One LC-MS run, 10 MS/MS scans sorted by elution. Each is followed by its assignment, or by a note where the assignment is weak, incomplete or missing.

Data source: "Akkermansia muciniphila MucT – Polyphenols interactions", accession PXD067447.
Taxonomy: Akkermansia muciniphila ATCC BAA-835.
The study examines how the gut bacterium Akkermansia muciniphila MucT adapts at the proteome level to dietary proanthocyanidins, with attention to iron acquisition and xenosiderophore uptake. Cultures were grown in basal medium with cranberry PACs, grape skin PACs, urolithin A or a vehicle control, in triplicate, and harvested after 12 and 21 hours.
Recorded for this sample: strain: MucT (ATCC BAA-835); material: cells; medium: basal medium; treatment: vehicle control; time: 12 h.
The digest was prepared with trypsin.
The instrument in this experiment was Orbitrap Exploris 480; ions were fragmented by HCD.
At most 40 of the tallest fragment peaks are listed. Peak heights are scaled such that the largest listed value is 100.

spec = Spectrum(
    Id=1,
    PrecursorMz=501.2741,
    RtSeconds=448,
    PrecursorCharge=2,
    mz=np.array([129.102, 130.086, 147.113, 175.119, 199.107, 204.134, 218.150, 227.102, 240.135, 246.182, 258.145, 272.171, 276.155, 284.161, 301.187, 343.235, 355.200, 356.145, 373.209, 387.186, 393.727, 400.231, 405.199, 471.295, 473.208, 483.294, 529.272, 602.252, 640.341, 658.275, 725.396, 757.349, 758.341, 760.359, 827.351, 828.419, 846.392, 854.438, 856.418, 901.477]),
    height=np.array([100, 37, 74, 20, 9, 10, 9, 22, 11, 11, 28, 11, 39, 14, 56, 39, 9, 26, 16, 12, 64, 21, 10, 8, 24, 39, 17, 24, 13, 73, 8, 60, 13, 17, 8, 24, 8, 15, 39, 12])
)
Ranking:
1. VDARPVSEK selected as M+1, probability 98%
Matched intensity: 37%
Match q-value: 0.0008
Peak labels: 129.102: y1-H2O+; 147.113: y1+; 393.727: y7++; 276.155: y2+; 130.086: y1-NH3+; 258.145: a3+; 854.438: b8+; 284.161: PVS internal; 901.477: y8+; 725.396: b7+

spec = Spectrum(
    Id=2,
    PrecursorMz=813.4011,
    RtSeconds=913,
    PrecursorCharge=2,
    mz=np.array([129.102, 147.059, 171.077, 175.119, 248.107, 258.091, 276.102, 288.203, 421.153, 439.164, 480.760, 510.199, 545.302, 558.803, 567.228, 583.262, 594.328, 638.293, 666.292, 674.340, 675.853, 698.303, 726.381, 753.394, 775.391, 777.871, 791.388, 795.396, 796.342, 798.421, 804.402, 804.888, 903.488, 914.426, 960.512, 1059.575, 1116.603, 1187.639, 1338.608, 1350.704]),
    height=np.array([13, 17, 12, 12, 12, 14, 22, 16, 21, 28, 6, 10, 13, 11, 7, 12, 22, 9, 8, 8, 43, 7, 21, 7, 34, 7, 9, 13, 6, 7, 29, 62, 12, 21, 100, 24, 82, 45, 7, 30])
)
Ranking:
1. C[Propionamide]TYAGVGKTEQEIR, probability 90%
Precursor error: -0.2 ppm
Matched intensity: 86%
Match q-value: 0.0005
Peak labels: 960.512: y8+; 1116.603: y10+; 804.888: precursor-NH3++; 1187.639: y11+; 675.853: y12++; 775.391: y6+; 1350.704: y12+; 804.402: precursor-H2O++; 439.164: b3+; 1059.575: y9+; 276.102: b2+; 594.328: y11++; 726.381: y13++; 421.153: b3-H2O+; 147.059: a1+; 288.203: y2+; 258.091: b2-H2O+; 545.302: y4+; 175.119: y1+; 903.488: y7+; 248.107: a2+; 558.803: y10++; 510.199: b4+; 638.293: a6+; 674.340: y5+; 666.292: b6+; 567.228: b5+; 1338.608: b12+; 480.760: y8++

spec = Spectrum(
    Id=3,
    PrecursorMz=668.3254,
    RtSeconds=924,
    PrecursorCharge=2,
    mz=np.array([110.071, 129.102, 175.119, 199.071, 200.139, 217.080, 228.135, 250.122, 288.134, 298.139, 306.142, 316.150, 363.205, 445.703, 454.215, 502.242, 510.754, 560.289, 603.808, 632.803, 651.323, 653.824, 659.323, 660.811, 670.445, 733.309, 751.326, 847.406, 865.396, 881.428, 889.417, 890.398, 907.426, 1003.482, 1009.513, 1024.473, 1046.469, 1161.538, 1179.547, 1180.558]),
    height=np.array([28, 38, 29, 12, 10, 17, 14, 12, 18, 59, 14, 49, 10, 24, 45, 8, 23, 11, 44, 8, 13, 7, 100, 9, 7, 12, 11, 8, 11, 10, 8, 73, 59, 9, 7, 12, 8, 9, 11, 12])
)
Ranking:
1. ESVLPSSC[Propionamide]MRR, probability 35%
2. something else, probability 65%
Peak labels: 659.323: precursor-H2O++; 890.398: y7-NH3+; 298.139: b3-H2O+; 907.426: y7+; 316.150: b3+; 454.215: y7++; 603.808: y10++; 175.119: y1+; 445.703: y7-NH3++; 510.754: y8++; 217.080: b2+; 199.071: b2-H2O+; 733.309: PSSC[Propionamide]MR internal; 560.289: y9++; 1161.538: b10+; 1003.482: y8-NH3+; 889.417: y7-H2O+; 502.242: y8-NH3++

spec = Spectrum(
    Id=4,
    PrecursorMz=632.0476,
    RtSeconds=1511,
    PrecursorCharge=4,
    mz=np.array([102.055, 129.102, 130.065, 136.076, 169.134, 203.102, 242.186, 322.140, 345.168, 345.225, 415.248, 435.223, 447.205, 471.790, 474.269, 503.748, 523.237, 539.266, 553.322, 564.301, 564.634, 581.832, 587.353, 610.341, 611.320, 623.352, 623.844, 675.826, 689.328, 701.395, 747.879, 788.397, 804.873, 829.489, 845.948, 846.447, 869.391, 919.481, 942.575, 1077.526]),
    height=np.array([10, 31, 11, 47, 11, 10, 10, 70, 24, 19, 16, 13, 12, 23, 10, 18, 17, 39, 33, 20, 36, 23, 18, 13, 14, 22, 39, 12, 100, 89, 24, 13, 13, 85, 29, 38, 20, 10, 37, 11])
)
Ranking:
1. DRNHPC[Propionamide]VIAWSSGNEVPEQGMK, probability 40%
2. something else, probability 60%
Peak labels: 689.328: y6+; 539.266: b9++; 129.102: y1-H2O+; 345.168: y6++; 869.391: b15++; 503.748: b8++; 523.237: b4+; 788.397: y7+; 804.873: b14++; 447.205: b7++; 675.826: b11++; 1077.526: b9+; 102.055: imm(E)

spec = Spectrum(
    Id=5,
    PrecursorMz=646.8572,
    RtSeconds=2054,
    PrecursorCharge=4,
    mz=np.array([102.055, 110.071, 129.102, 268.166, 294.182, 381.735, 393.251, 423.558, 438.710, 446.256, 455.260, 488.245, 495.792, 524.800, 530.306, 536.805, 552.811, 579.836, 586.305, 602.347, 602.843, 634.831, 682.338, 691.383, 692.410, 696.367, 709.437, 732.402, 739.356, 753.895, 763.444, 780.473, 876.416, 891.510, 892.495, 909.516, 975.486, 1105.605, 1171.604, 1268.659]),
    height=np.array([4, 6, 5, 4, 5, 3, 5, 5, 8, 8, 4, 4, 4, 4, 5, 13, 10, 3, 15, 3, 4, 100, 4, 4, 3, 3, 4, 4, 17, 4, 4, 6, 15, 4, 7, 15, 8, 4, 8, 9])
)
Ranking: unidentified

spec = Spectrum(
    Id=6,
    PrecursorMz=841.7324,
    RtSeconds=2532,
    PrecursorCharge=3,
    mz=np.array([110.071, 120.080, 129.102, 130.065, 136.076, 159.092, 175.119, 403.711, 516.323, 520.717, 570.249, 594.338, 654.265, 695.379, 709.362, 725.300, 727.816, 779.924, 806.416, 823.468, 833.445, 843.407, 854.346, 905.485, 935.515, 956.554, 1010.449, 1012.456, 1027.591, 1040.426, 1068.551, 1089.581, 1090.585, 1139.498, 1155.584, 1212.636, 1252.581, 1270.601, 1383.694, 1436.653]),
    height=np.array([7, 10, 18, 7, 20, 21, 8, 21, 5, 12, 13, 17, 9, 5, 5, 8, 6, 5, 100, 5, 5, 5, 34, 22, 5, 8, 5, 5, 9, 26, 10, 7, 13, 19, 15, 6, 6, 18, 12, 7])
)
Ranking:
1. DMHGNVAEWVLDSYVPDAYGKR selected as M+1, probability 99%
Matched intensity: 76%
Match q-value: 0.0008
Peak labels: 806.416: y7+; 854.346: b8+; 1040.426: b9+; 905.485: y8+; 159.092: imm(W); 403.711: y7++; 136.076: imm(Y); 1139.498: b10+; 1270.601: y11+; 594.338: y5+; 1155.584: y10+; 570.249: b10++; 520.717: b9++; 1383.694: y12+; 1068.551: y9+; 654.265: b6+; 725.300: b7+; 175.119: y1+; 110.071: imm(H); 1252.581: b11+; 727.816: b13++; 709.362: y6+

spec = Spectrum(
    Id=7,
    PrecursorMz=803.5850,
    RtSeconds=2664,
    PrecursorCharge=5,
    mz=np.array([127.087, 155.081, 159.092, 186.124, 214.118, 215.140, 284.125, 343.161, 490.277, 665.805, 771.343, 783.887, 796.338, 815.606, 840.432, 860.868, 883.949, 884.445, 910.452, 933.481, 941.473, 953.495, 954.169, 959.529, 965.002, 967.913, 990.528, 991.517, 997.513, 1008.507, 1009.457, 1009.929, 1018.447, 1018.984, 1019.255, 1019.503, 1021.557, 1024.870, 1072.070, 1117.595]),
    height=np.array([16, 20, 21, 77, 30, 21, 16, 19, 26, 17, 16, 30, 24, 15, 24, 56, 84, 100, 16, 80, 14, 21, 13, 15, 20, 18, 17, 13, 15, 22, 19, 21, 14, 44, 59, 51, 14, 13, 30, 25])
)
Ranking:
1. GSHASLRDDYEVSCAEVDTLVSLC[Propionamide]DRIPSASSIYGAR, probability 35%
2. something else, probability 65%
Peak labels: 884.445: y16++ 13C; 883.949: y16++; 933.481: y17++; 860.868: b16++; 783.887: y14++; 840.432: y15++; 796.338: b15++; 1008.507: y10+; 1009.929: b19-NH3++; 343.161: PSAS internal; 967.913: b18++; 665.805: b12++; 1018.447: b19++

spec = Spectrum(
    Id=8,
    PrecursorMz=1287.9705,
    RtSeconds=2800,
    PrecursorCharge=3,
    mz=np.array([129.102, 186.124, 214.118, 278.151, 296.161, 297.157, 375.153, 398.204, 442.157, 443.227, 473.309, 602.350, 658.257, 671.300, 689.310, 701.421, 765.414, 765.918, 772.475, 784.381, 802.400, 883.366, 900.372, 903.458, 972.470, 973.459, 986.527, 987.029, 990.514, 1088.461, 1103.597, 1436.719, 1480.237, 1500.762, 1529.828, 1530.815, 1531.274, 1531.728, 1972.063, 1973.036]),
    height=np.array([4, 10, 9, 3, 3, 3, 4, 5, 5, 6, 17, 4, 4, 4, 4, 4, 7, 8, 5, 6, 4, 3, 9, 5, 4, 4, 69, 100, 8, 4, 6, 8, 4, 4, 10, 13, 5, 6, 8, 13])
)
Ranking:
1. NVTTGDTITSPDNDICLEPPTFPETVISMAVEPKTK selected as M+1, probability 55%
2. NVTTGDTITSPDN[Deamidated]DICLEPPTFPETVISMAVEPKTK, probability 20%
3. something else, probability 25%
Deamidation and a 13C precursor both add about 1 Da.
Peak labels for the first candidate: 987.029: y18++ 13C; 986.527: y18++; 473.309: y4+; 1529.828: y14+; 186.124: a2+; 214.118: b2+; 990.514: y9+; 1972.063: y18+; 765.918: y14++ 13C; 765.414: y14++; 1103.597: y10+; 784.381: b8-H2O+; 443.227: PPTF internal; 398.204: b4-H2O+; 442.157: PDND internal; 671.300: b7-H2O+; 802.400: b8+; 375.153: TTGD internal; 689.310: b7+; 972.470: b10-H2O+; 602.350: y5+; 701.421: y6+; 129.102: y1-H2O+; 973.459: b10-NH3+; 296.161: PPT internal; 297.157: b3-H2O+; 278.151: PPT-H2O internal

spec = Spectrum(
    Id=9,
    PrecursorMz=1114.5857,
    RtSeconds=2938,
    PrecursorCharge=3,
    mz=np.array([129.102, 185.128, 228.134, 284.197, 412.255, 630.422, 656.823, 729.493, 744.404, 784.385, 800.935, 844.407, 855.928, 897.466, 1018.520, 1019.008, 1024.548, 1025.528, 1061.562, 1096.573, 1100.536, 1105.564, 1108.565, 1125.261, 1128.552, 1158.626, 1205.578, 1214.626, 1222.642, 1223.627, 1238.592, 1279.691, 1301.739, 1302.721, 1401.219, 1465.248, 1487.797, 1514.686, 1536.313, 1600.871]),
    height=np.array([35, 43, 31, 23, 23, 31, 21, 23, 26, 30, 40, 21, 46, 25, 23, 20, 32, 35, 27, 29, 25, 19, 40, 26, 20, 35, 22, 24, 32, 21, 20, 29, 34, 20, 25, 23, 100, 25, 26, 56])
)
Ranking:
1. LAVQQDELQADTSDLILGETNEEVVELLKK selected as M+1, probability 90%
Matched intensity: 63%
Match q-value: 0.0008
Peak labels: 1487.797: y13+; 1600.871: y14+; 185.128: b2+; 1108.565: precursor-NH3+++; 800.935: y14++; 1025.528: b9+; 129.102: y1-H2O+; 1158.626: y21++; 1301.739: y11+; 1222.642: y22++; 228.134: VQ internal; 630.422: y5+; 784.385: b7+; 1096.573: b10+; 744.404: y13++; 897.466: b8+; 1514.686: b14+; 1401.219: y25++; 729.493: y6+; 412.255: b4+; 284.197: b3+; 1465.248: y26++

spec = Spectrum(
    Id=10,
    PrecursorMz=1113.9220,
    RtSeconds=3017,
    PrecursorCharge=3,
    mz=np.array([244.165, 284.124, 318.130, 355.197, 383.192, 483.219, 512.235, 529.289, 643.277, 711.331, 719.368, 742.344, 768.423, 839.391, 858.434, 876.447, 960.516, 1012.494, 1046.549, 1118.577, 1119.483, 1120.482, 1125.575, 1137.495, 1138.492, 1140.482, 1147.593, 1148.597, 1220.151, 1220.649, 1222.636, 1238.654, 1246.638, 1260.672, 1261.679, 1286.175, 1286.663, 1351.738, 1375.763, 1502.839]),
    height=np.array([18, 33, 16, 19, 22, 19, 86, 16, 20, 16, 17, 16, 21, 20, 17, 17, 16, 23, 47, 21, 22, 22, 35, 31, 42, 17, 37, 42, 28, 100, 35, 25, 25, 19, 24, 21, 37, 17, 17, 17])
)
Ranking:
1. GAC[Propionamide]IIGQSGGPTAVINASALGAIQSALQSEQVTR, probability 35%
2. something else, probability 65%
Peak labels: 1246.638: y11+; 1261.679: y26-NH3++; 1012.494: b11+; 1118.577: y10+; 719.368: y6+; 529.289: b5+; 960.516: y8+